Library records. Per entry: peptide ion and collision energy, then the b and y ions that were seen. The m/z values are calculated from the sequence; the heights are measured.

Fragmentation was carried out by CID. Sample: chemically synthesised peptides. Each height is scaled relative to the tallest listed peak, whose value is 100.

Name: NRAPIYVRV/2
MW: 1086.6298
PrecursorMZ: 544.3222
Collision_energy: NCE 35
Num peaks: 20
220.124 1 b4++
271.151 17 b2
274.187 4 y2
325.205 6 y5++
342.188 5 b3
358.198 3 b6++
373.256 6 y3
373.732 6 y6++
407.732 5 b7++
409.250 2 y7++
439.241 2 b4
485.783 100 b8++
552.325 12 b5
649.403 2 y5
715.389 25 b6
746.456 44 y6
814.457 19 b7
817.493 40 y7
970.558 2 b8
973.594 1 y8

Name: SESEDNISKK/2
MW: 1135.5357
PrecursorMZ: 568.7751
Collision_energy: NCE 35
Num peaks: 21
217.082 15 b2
275.208 4 y2
304.114 4 b3
352.701 2 y6++
362.240 10 y3
417.222 1 y7++
433.157 2 b4
460.738 100 y8++
475.324 5 y4
495.722 1 b9++
525.259 6 y9++
548.183 12 b5
589.367 26 y5
662.226 2 b6
704.394 19 y6
775.310 6 b7
833.436 14 y7
862.342 3 b8
920.468 57 y8
990.437 5 b9
1049.511 1 y9

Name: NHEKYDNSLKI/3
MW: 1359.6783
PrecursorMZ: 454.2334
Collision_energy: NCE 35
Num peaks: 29
130.602 1 y2++
132.102 6 y1
187.144 1 y3++
191.079 1 b3++
252.109 25 b2
255.127 1 b4++
260.197 8 y2
336.659 5 b5++
345.195 2 y6++
373.281 5 y3
381.152 8 b3
394.172 28 b6++
426.727 8 y7++
460.313 6 y4
490.774 7 y8++
494.710 3 b8++
509.247 4 b4
551.252 9 b9++
555.295 31 y9++
574.356 22 y5
615.299 100 b10++
672.310 2 b5
689.383 6 y6
787.337 3 b6
852.446 2 y7
901.380 1 b7
980.541 1 y8
988.412 1 b8
1101.496 9 b9

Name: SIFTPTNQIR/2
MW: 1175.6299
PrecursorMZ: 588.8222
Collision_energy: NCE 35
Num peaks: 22
175.119 2 y1
201.123 8 b2
288.203 3 y2
316.180 1 y5++
348.192 12 b3
364.706 33 y6++
415.230 7 y7++
416.262 2 y3
449.239 32 b4
488.764 88 y8++
530.305 2 y4
545.306 2 y9++
546.292 1 b5
631.352 2 y5
647.340 1 b6
728.405 100 y6
761.383 1 b7
829.453 35 y7
889.441 2 b8
976.521 31 y8
1002.525 4 b9
1089.605 1 y9